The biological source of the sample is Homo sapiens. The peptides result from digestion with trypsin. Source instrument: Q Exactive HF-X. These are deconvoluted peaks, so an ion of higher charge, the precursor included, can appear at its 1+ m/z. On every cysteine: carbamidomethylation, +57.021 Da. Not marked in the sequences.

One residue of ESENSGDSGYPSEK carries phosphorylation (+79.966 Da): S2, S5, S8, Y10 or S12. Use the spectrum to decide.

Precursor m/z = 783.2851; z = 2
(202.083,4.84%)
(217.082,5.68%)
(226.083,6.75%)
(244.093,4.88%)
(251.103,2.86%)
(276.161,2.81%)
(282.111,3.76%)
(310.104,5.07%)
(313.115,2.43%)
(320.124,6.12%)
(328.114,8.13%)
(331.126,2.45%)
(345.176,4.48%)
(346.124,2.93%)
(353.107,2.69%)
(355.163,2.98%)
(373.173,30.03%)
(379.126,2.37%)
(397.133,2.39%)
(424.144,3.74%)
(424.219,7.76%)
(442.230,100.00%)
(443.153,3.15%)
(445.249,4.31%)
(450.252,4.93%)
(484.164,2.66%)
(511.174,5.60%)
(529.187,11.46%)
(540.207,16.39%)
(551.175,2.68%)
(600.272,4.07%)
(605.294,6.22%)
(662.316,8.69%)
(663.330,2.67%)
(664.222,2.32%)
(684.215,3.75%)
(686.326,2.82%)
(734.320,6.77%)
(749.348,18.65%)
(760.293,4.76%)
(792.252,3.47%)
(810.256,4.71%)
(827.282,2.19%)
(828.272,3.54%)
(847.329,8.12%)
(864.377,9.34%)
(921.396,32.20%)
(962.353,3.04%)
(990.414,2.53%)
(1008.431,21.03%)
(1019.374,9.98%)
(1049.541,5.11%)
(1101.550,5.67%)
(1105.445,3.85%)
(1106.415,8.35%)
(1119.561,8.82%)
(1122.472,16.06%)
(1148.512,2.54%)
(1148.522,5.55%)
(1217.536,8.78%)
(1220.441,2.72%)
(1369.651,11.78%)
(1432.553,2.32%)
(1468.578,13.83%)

Site = S12; peptide = ESENSGDSGYPS(+79.97)EK. The fragment evidence, y3 at 443.153 and y4 at 540.207, agrees with S12 but not with Y10. Localization to S12 is in line with y3 at 443.153, y4 at 540.207 and y6 at 760.293; localization to S8 is not. Looking at y4 at 540.207, y7 at 847.329 and y9 at 1019.374, the match is with S12, not with S5.

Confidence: 0.99
Peak identities:
442.230,y4-H3PO4
921.396,y9-H3PO4
1008.431,y10-H3PO4
749.348,y7-H3PO4
540.207,y4
1122.472,y11-H3PO4
529.187,b5-H2O
1019.374,y9
864.377,y8-H3PO4
662.316,y6-H3PO4
1106.415,y10
328.114,b3-H2O
847.329,y7
226.083,internal-EN-H2O
605.294,y5-H3PO4
217.082,b2
244.093,internal-EN
202.083,internal-NS
760.293,y6
345.176,y3-H3PO4
443.153,y3
962.353,y8
346.124,b3
276.161,y2
1220.441,y11
331.126,internal-SEN
313.115,internal-SEN-H2O